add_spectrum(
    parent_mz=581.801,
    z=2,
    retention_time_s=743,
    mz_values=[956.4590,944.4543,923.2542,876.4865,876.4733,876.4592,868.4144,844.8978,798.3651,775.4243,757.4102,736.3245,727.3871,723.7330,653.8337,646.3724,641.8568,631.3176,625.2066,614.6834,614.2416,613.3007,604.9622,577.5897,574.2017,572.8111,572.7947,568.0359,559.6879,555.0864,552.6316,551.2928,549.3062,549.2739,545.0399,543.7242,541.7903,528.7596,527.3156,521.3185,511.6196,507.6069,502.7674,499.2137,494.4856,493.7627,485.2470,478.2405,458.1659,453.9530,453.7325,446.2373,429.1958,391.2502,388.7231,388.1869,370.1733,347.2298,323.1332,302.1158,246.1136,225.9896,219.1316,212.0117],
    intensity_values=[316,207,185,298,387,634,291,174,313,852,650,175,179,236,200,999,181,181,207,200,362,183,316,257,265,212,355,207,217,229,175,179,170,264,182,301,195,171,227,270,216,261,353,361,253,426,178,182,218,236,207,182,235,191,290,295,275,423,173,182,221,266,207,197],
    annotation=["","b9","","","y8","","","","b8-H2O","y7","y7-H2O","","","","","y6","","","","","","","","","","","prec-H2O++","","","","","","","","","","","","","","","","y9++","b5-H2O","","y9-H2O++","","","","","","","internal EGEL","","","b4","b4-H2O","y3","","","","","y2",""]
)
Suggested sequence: ASQTEGELKVT
Conf.: 0.99
Mods: none | Theoretical neutral mass: 1161.5877 Da | Matched intensity: 36% | Bond coverage: 6 of 10 | Protein match: BolA-like protein 3 (Bola3, Q8CEI1) | Residues: 30-40 | Species: Mus musculus | Measured neutral mass: 1161.587 Da

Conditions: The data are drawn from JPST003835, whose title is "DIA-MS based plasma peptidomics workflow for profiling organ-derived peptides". The sample originates from Mus musculus. Conditions of this sample: material: liver; extract: endogenous peptide extract. The peptides went into the measurement without being digested by a protease. Instrument of acquisition: timsTOF HT.